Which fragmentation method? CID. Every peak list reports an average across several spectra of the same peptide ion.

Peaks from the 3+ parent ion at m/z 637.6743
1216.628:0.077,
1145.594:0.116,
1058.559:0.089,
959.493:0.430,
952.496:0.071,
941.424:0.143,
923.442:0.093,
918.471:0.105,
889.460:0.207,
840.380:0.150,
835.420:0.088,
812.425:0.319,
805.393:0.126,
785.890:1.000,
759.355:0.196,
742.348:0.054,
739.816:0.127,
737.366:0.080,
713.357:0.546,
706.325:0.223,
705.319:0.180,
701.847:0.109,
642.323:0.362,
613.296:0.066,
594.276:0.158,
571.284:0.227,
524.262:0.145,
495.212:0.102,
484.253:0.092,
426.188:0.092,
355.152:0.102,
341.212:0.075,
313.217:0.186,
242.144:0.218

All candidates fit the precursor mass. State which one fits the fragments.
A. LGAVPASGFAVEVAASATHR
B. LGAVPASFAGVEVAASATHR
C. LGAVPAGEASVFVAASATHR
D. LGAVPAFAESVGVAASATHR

C

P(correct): 99%
Explained peaks:
b3: 242.144
a4: 313.217
b4: 341.212
int PAGE: 355.152
int PAGEA: 426.188
y4: 484.253
y5: 571.284
y6: 642.323
y14++: 701.847
y7: 713.357
y15++: 737.366
y16++: 785.890
y8: 812.425
y17++: 835.420
b11: 952.496
y9: 959.493
y10: 1058.559
y11: 1145.594
y12: 1216.628